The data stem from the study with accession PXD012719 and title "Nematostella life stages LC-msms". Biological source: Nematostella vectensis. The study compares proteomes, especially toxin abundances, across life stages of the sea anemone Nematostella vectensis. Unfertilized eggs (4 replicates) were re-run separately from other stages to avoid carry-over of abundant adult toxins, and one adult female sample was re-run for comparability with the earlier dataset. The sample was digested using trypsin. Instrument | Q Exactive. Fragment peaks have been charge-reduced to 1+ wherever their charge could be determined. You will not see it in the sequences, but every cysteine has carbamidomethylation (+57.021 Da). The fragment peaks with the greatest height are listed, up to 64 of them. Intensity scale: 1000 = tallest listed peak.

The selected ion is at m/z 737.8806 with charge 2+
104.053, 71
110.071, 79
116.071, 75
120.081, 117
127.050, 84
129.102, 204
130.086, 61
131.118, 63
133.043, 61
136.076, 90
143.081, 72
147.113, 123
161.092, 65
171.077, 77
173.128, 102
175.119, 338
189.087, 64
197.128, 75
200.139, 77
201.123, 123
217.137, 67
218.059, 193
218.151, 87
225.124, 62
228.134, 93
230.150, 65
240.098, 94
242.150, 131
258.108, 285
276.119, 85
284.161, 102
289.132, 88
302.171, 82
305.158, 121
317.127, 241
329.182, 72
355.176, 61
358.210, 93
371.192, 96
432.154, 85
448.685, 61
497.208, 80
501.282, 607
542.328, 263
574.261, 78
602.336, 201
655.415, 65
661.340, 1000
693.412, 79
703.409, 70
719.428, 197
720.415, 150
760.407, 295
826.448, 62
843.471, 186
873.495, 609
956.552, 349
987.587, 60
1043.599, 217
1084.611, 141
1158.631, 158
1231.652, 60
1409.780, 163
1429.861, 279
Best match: CGVDGILVPGGFGAR
How sure: near certain, 99%
Modified residues: only the fixed ones; Molecular formula: C64H103N19O19S; Bond coverage: 7 of 14; Observed mass: 1473.747 Da; Order not shown by the fragments: C1-G2, G5-I6, P9-A14
Ions assigned:
104.053, 71 [n/a]
110.071, 79 [n/a]
116.071, 75 [n/a]
120.081, 117 [imm F]
127.050, 84 [n/a]
129.102, 204 [n/a]
130.086, 61 [n/a]
131.118, 63 [n/a]
133.043, 61 [a_1]
136.076, 90 [n/a]
143.081, 72 [n/a]
147.113, 123 [n/a]
161.092, 65 [n/a]
171.077, 77 [n/a]
173.128, 102 [n/a]
175.119, 338 [y_1]
189.087, 64 [n/a]
197.128, 75 [n/a]
200.139, 77 [n/a]
201.123, 123 [n/a]
217.137, 67 [n/a]
218.059, 193 [b_2]
218.151, 87 [n/a]
225.124, 62 [n/a]
228.134, 93 [n/a]
230.150, 65 [n/a]
240.098, 94 [n/a]
242.150, 131 [n/a]
258.108, 285 [n/a]
276.119, 85 [n/a]
284.161, 102 [n/a]
289.132, 88 [a_3]
302.171, 82 [n/a]
305.158, 121 [n/a]
317.127, 241 [b_3]
329.182, 72 [n/a]
355.176, 61 [n/a]
358.210, 93 [n/a]
371.192, 96 [n/a]
432.154, 85 [b_4]
448.685, 61 [n/a]
497.208, 80 [n/a]
501.282, 607 [n/a]
542.328, 263 [n/a]
574.261, 78 [n/a]
602.336, 201 [n/a]
655.415, 65 [n/a]
661.340, 1000 [y_7]
693.412, 79 [n/a]
703.409, 70 [n/a]
719.428, 197 [n/a]
720.415, 150 [n/a]
760.407, 295 [y_8]
826.448, 62 [n/a]
843.471, 186 [n/a]
873.495, 609 [y_9]
956.552, 349 [n/a]
987.587, 60 [n/a]
1043.599, 217 [y_11]
1084.611, 141 [n/a]
1158.631, 158 [y_12]
1231.652, 60 [n/a]
1409.780, 163 [n/a]
1429.861, 279 [n/a]